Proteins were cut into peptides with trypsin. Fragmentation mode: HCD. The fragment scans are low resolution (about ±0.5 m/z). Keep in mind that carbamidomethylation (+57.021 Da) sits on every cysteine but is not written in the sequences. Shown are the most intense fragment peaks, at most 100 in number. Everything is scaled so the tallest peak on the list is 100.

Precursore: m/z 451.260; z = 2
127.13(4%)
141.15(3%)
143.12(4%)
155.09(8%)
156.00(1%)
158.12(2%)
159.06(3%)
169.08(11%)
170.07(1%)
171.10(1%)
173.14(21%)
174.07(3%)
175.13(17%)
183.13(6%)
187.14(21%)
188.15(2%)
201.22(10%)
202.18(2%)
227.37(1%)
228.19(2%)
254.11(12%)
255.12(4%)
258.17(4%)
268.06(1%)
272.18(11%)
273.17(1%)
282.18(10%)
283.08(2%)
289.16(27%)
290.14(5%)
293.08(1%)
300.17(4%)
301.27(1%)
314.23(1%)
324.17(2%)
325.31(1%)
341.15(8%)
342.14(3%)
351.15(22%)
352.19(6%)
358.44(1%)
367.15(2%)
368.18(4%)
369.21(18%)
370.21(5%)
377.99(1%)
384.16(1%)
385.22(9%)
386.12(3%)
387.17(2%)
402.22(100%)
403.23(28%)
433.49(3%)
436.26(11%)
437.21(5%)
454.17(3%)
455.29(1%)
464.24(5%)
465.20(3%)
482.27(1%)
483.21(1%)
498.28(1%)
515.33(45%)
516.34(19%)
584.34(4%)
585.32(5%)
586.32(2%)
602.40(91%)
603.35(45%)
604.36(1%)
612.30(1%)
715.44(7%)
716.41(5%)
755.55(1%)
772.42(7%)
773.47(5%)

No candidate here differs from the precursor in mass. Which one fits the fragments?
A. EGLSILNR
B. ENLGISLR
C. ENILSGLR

Best fit: A
Matched b and y ions stand at 13 for A, 4 for B and 4 for C.

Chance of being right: 99%
Fragment assignments: y1 175.13 | y2 289.16 | y3 402.22 | y4 515.33 | y4 2+ 258.17 | y5 602.40 | y6 715.44 | y7 772.42 | b2 187.14 | b3 300.17 | y3-NH3 385.22 | y5-H2O 584.34 | b2-H2O 169.08 | b3-H2O 282.18 | b4-H2O 369.21 | a2 159.06 | a3 or y2-NH3 272.18 | b4-H2O M+1 370.21 | y3-NH3 M+1 386.12 | y3 M+1 403.23 | y4 M+1 516.34 | y5 M+1 603.35